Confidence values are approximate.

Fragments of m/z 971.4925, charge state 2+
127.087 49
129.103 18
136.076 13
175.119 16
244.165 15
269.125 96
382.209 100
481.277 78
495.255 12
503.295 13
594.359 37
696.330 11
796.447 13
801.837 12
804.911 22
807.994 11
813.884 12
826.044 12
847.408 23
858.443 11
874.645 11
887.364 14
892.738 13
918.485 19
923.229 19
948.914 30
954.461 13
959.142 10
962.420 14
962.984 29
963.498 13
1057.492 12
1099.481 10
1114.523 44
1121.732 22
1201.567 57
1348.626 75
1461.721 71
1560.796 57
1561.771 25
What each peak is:
| m/z | ion |
|---|---|
| 127.087 | a1 |
| 175.119 | y1 |
| 269.125 | b2 |
| 382.209 | b3 |
| 481.277 | b4 |
| 503.295 | y4 |
| 594.359 | b5 |
| 962.984 | parent-NH3 2+ |
| 1057.492 | y9 |
| 1114.523 | y10 |
| 1201.567 | y11 |
| 1348.626 | y12 |
| 1461.721 | y13 |
| 1560.796 | y14 |
Shortlist: {"[Carbamidomethyl]-PNIVLFSGSSHQDLSQR": 0.75}
Measured neutral mass: 1940.970 Da

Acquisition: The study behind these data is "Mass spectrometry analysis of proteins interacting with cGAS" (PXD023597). The origin of the sample is Homo sapiens. Experimental condition: strain: HEK293A; material: cell lysate immunoprecipitate; extract: S-protein agarose pull-down, SDS-PAGE gel slices, trypsin digest. Enzyme used for proteolysis: trypsin. For these measurements the instrument was LTQ Orbitrap Elite and fragmentation was done by HCD.